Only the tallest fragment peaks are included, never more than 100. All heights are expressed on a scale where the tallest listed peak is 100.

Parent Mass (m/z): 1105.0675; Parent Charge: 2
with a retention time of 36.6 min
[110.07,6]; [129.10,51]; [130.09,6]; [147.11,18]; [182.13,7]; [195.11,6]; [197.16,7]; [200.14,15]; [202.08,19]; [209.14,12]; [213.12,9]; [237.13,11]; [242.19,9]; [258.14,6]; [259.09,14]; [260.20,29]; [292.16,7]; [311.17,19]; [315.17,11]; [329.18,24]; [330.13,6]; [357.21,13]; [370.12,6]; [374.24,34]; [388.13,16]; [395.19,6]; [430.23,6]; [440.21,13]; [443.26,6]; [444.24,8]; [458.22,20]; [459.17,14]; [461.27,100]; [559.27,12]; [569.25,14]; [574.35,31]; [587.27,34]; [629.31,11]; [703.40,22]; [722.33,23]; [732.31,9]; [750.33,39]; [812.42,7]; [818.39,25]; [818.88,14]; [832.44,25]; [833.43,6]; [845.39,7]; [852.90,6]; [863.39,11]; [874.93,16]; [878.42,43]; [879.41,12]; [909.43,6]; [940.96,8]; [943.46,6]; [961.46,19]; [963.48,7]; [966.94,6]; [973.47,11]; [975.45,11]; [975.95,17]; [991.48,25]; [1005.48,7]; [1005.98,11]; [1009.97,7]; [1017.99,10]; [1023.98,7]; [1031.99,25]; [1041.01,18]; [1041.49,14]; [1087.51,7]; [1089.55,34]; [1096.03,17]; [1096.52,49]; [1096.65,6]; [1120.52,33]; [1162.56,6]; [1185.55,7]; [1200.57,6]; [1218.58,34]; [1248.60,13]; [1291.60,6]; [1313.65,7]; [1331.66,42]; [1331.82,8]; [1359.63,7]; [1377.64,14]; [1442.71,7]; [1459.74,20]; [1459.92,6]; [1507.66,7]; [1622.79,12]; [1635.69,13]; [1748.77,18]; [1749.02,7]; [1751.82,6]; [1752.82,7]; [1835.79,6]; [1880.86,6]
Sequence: KAEEEYKLEKEEEISNLK
Certainty: very strong, 99%
Modifications: none; Formula: C96H157N23O36; Explained intensity: 48%; Bond coverage: 14 of 17; Observed mass: 2208.120 Da
Peak identities: 129.10: y1-H2O, 130.09: y1-NH3, 147.11: y1, 182.13: b2-H2O, 200.14: b2, 242.19: y2-H2O, 260.20: y2, 311.17: b3-H2O, 315.17: internal ISN, 329.18: b3, 330.13: internal AEE, 357.21: y3-NH3, 370.12: internal EEE-H2O, 374.24: y3, 388.13: internal EEE, 430.23: a4, 440.21: b4-H2O, 443.26: y4-H2O, 444.24: y4-NH3, 458.22: b4, 459.17: internal AEEE, 461.27: y4, 559.27: a5, 569.25: b5-H2O, 574.35: y5, 587.27: b5, 703.40: y6, 722.33: a6, 750.33: b6, 818.39: b13++, 832.44: y7, 874.93: b14++, 878.42: b7, 1041.01: y17++

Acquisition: Sample origin: Homo sapiens. Sample conditions: clinical group: histologically normal; time: adult; material: CD8+ T cells; extract: basic reversed-phase peptide fractionation; method: basic reversed-phase fractionation, LTQ Orbitrap Elite; fraction: 16. Proteolysis: trypsin. The experiment used HCD for fragmentation.